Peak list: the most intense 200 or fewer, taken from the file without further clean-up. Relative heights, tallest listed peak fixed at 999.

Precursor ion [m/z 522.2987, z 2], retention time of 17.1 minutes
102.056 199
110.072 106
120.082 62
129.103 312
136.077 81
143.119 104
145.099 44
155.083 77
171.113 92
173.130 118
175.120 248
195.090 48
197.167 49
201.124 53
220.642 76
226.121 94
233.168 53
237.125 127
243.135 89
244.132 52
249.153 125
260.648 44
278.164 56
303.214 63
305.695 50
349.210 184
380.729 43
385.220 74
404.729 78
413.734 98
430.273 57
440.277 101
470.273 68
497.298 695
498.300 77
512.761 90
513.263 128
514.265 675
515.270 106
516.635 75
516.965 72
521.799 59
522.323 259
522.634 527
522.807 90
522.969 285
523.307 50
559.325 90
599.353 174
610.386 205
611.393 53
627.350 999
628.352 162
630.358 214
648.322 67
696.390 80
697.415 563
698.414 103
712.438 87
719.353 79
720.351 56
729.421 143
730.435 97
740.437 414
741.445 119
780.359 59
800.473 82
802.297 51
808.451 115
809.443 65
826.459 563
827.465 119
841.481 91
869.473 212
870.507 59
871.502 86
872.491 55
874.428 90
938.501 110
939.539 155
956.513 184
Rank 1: ATAAVAELAAR
Estimated probability: 90%
Molecular formula: C44H78N14O15 | Mass error: +5.5 ppm | Matched intensity: 14% | Cleavages seen: 7 of 10 | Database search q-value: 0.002 | Measured neutral mass: 1042.583 Da | Order not fixed by the main ion series: A1-T2, L8-A10
Ions assigned: y1 +R 175.120 | y4 +LAA 430.273 | y5 +E 559.325 | y6 +A 630.358 | y7 +V 729.421 | y8 +A 800.473 | y9 +A 871.502 | b3 +ATA 244.132 | b10 869.473 | b2-H2O 155.083 | b3-H2O 226.121 | a2 145.099 | a10 841.481 | imm E 102.056
Likely co-fragmented peptide: REVEILESLGHKR/3 at m/z 522.63, with y2 303.214 | b3 385.220 | y3 440.277 | y4 497.298 | b4 514.265 | b5 627.350 | y6 697.415 | b6 740.437 | y7 826.459 | y8 939.539 | b8 956.513

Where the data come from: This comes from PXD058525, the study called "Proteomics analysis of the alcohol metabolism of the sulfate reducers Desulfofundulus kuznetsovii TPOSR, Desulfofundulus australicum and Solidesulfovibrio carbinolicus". Experimental condition: material: cells; genotype: wild type; treatment: electron donor: ethanol; dose: 20 mM; medium: sulfate basal medium with cobalt and vitamin B12; time: mid-exponential phase. Digested with trypsin. Peptides were fragmented with HCD and the spectra were recorded on Orbitrap Exploris 480.